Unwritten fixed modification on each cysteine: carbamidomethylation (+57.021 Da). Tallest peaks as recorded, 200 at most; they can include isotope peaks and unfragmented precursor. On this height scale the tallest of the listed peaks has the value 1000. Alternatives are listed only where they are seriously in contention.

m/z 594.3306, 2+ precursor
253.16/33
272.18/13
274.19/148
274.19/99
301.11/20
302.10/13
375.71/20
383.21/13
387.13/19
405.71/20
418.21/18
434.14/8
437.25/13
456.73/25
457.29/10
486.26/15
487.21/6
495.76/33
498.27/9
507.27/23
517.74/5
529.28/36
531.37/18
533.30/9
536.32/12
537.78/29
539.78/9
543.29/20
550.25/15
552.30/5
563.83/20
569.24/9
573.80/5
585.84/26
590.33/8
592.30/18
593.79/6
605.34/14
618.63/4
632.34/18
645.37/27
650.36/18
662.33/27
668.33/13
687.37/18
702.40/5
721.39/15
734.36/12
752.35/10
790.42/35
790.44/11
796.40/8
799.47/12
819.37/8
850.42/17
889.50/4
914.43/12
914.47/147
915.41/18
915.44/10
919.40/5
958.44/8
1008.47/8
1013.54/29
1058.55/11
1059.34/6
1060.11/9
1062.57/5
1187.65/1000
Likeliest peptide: LREVFGPDVR (confidence 0.98)
PTMs: none
Error: +0.7 ppm
Explained intensity: 63%
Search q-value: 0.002
Protein's organism: Caulobacter vibrioides
Order not shown by the fragments: R2-F5, P7-D8
What each peak is:
  274.19 y2
  486.26 y4
  498.27 b9-H2O++
  507.27 b9++
  529.28 y9-NH3++
  537.78 y9++
  543.29 y5
  645.37 b5
  702.40 b6
  914.47 b8
  1013.54 b9
  1187.65 parent

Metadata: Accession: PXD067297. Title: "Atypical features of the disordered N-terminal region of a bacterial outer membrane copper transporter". Derived from Caulobacter vibrioides NA1000. Experimental condition: strain: NA1000; medium: PYE. The enzyme used for digestion was trypsin. The data come from timsTOF Pro.